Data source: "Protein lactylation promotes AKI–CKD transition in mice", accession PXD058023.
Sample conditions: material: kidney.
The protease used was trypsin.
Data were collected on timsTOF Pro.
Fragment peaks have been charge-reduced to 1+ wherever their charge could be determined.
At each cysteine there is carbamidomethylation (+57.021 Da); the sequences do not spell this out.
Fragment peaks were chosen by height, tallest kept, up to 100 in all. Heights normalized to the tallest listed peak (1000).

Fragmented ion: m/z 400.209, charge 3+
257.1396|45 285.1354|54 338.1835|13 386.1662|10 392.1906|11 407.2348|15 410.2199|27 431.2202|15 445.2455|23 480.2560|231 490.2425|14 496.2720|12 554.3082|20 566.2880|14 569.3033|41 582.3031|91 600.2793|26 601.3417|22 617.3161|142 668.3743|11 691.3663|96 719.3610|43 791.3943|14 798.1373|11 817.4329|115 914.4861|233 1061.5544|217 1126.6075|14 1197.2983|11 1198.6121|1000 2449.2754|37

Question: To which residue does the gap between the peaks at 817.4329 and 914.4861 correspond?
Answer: A residue mass of 97.0528, that of proline (P), matches the observed gap of 97.0532.

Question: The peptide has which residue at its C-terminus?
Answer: R, that is, arginine.

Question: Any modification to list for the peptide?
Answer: Yes - lactylation on K4.

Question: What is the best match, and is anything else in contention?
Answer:
#1 HFPK[Lactyl]HAAYR	fairly high

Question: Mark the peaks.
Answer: 1198.6121 (parent) | 914.4861 (y7) | 480.2560 (y4) | 1061.5544 (y8) | 617.3161 (y5) | 817.4329 (y6) | 691.3663 (a5) | 582.3031 (b4) | 285.1354 (b2) | 257.1396 (a2) | 719.3610 (b5) | 445.2455 (int(FPK[Lactyl])) | 554.3082 (a4) | 431.2202 (b7++) | 338.1835 (y2) | 392.1906 (y3-NH3)

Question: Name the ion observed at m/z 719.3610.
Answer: The ion at m/z 719.3610 is b5, corresponding to the first 5 residues (HFPKH), charge 1+.

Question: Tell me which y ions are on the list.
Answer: y2, y4, y5, y6, y7 and y8.